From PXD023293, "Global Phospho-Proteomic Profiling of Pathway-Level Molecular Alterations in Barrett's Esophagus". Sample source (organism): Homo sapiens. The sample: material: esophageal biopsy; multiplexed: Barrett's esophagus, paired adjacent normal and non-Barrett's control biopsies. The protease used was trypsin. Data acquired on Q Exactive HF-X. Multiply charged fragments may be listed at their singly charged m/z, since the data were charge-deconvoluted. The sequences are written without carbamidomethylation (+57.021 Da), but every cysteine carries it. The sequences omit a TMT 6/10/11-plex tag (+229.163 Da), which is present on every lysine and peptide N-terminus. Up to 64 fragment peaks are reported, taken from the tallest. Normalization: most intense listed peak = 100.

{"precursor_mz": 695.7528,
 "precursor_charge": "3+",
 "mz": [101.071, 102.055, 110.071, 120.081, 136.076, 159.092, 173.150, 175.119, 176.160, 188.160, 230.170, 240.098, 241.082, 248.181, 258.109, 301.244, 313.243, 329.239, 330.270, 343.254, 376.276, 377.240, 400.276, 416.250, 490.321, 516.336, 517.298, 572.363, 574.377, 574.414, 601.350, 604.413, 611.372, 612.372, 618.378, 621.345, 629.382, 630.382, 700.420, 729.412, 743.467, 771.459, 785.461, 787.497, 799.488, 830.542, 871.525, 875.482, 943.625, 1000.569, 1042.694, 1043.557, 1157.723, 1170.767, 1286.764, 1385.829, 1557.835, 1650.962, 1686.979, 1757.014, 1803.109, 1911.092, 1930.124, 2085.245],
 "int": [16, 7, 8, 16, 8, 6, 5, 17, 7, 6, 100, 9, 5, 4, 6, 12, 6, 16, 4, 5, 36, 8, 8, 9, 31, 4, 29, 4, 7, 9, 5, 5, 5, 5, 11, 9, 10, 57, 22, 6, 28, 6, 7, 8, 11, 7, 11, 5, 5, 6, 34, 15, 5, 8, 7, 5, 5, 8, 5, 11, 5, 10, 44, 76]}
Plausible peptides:
1. VATQAVEDVLNIAKR [almost certain, 99%]
PTMs: only the fixed ones
Matched intensity: 44%
Protein match: NAD kinase 2, mitochondrial (NADK2, Q4G0N4)
Protein's organism: Homo sapiens
Measured neutral mass: 2084.237 Da
Assigned peaks: 230.170: tag ion, 2085.245: precursor+, 1042.694: y(7)+, 700.420: b(5)+, 175.119: y(1)+, 101.071: imm. Q, 329.239: b(1)+, 1043.557: b(8)+, 301.244: a(1)+, 1757.014: y(14)+, 799.488: b(6)+, 629.382: b(4)+, 400.276: b(2)+, 1286.764: y(9)+, 830.542: y(5)+, 102.055: imm. E, 943.625: y(6)+, 1385.829: y(10)+, 1157.723: y(8)+, 611.372: b(4)-H2O+